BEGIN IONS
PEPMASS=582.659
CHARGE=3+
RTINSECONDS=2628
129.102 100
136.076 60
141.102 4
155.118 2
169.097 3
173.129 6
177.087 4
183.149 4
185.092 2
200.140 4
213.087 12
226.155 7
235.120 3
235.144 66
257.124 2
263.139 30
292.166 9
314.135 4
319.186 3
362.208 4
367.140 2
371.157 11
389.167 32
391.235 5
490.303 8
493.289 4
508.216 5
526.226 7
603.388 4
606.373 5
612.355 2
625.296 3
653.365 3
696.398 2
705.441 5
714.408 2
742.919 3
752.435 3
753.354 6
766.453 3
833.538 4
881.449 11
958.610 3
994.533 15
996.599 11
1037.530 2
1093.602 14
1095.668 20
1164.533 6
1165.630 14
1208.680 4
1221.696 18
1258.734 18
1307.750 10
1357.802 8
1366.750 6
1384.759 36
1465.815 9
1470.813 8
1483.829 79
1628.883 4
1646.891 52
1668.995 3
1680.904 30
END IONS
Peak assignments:
177.087	y2
389.167	y4
526.226	y5
625.296	y6
753.354	y7
881.449	y8
994.533	y9
1093.602	y10
1221.696	y11
1384.759	y12
1483.829	y13
1646.891	y14
263.139	b2
362.208	b3
653.365	b5
752.435	b6
1357.802	b11
371.157	y4-H2O
508.216	y5-H2O
1366.750	y12-H2O
1465.815	y13-H2O
1628.883	y14-H2O
235.144	a2
185.092	PD-CO internal
213.087	PD internal
235.120	HP internal
292.166	YK internal
314.135	PDT internal
391.235	VYK internal
490.303	VYKV internal
493.289	KQVH internal
136.076	Imm-Y
Peptide: VYVYKVLKQVHPDTG
Estimated probability: 99%
Backbone bonds with an ion: 12 of 14; Neutral mass: 1744.955 Da

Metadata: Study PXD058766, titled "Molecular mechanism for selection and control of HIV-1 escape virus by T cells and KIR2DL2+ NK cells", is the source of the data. Species listed for the study: Homo sapiens and Human immunodeficiency virus 1. The peptides were analyzed without enzymatic digestion. Mass spectrometer: Q Exactive HF.